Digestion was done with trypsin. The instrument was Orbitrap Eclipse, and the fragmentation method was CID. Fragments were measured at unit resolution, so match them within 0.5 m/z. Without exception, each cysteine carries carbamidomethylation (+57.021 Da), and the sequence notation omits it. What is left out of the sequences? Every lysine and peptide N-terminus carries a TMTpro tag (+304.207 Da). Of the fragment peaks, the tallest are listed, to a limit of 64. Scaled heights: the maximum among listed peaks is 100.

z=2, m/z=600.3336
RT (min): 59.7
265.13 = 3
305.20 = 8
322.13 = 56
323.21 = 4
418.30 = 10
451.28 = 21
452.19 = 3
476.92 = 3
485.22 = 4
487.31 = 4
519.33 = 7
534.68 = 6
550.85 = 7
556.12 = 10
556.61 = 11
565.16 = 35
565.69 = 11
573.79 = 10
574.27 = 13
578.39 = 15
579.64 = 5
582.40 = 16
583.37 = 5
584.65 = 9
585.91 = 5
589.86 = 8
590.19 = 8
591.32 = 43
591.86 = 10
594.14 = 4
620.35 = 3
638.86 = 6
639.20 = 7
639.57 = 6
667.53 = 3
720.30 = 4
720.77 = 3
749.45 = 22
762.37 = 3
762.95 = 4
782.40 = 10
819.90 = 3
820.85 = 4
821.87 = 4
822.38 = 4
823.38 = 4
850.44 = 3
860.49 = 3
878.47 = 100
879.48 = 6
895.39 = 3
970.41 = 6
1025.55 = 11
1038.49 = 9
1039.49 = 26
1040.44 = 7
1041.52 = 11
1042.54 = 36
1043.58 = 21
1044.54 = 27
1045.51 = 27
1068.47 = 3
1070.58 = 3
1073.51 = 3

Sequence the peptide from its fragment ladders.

For the precursor at m/z 600.3336 in charge state 2+, the neutral mass is 1198.653 Da.

From the C-terminus, the y series, with water plus one proton (19.018) as its origin:
y2 322.13: +303.11 = tentatively F + R, or M(+15.99) + R, order unknown
y3 451.28: +129.15 = E
y? 782.40: +331.12 = a gap, not read here
MH+ - last y ion: 417.26 = L/I with the terminal +304.21

b series read N-terminus first; origin at a proton (1.007):
b1 418.30: +417.29 = L/I with the terminal +304.21
b2 519.33: +101.03 = T
b3 620.35: +101.02 = T
b4 749.45: +129.10 = E
b5 878.47: +129.02 = E
b6 1025.55: +147.08 = F
Beyond the last b ion, up to the whole peptide (MH+, less water): 156.10 = R

The assignment is LTTEEFR, and calculation gives its mass as 1198.652 Da. These steps cannot tell L from I.

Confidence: 0.99
Annotation: 305.20 [y2-17] | 322.13 [y2] | 418.30 [b1] | 451.28 [y3] | 452.19 [y3 13C] | 519.33 [b2] | 591.32 [parent-18^2] | 620.35 [b3] | 749.45 [b4] | 782.40 [y6] | 850.44 [a5] | 860.49 [b5-18] | 878.47 [b5] | 879.48 [b5 13C] | 1025.55 [b6]